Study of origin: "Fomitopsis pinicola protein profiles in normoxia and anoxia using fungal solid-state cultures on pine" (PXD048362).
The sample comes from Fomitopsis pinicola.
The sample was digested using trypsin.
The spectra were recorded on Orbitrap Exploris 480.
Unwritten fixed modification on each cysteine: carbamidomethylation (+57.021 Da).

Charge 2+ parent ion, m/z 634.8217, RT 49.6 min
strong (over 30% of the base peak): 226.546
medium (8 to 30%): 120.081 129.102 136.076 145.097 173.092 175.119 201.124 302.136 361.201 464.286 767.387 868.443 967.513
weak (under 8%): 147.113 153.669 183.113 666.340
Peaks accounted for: 147.113 [y1]; 464.286 [y4]; 666.340 [y6]; 767.387 [y7]; 868.443 [y8]; 967.513 [y9]; 173.092 [b2]; 302.136 [b3]; 129.102 [y1-18]; 145.097 [a2]; 183.113 [internal VT-18]; 201.124 [internal VT]; 120.081 [Imm-F]
Proposed peptide: TAEVTTSDFGLK [99%]
Modifications: none | Intensity explained: 57% | Source protein: AAA+ ATPase domain-containing protein (FOMPIDRAFT_1118749, S8EBE9) | Protein positions: 97-108